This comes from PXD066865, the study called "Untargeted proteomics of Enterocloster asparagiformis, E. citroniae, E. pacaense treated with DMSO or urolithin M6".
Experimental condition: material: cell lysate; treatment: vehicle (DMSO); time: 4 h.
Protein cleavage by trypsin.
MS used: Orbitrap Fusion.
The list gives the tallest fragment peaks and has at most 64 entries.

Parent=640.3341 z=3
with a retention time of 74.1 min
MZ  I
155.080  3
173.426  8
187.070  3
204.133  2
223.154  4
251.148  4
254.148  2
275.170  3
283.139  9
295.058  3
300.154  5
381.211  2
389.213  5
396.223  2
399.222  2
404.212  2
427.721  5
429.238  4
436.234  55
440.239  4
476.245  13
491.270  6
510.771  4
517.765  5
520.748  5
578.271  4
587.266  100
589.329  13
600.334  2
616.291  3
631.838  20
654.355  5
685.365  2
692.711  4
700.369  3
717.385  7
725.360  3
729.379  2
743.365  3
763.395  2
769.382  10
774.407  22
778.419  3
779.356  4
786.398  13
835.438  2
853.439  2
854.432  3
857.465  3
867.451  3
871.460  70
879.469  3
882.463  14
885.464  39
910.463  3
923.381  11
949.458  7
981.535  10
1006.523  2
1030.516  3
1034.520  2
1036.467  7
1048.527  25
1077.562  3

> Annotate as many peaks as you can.
y2	275.170
y4	389.213
y5	476.245
y6	589.329
y7	717.385
y8	774.407
y9	871.460
y9²⁺	436.234
y10	1034.520
y10²⁺	517.765
y18²⁺	910.463
b6	600.334
b8	786.398
b9	885.464
b10	1048.527
y9-NH3	854.432
y9-NH3²⁺	427.721
b9-H2O	867.451
b10-H2O	1030.516
a9	857.465
int PG	155.080
int AD	187.070
int PGQ	283.139
int PGQL	396.223

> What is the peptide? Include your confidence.
VGLSDKADVYPGQLSGGQK
ID confidence: confident, 99%
Runners-up: nothing close